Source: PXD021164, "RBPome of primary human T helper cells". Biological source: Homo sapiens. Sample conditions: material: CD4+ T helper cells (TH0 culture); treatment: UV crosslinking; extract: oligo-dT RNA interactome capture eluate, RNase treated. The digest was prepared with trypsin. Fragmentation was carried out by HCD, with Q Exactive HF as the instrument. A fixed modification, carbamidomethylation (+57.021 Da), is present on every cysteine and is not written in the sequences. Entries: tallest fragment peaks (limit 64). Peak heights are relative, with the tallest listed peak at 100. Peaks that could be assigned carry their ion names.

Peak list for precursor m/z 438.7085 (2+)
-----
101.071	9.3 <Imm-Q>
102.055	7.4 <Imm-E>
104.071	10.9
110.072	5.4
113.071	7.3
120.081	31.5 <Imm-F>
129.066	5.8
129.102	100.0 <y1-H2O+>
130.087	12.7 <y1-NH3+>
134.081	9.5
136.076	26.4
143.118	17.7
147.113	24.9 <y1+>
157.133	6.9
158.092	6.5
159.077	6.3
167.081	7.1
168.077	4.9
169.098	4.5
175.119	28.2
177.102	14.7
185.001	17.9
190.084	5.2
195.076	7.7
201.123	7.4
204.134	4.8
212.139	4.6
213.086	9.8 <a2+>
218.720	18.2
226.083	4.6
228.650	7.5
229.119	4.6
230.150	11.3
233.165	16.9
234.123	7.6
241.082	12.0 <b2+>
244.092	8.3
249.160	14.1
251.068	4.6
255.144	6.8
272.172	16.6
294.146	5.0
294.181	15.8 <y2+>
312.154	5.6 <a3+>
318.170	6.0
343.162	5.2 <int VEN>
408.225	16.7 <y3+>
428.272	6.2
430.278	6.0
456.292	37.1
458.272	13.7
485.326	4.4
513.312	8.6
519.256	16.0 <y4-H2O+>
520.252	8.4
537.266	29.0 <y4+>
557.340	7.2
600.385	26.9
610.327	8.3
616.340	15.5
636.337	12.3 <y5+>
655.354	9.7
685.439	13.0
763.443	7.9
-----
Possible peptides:
* (pyro)-QEVENFK, secure
Chemical formula: C39H57N9O14; Calculated mass: 875.4025 Da; Mass error: -0.1 ppm; Intensity explained: 37%; Observed mass: 875.402 Da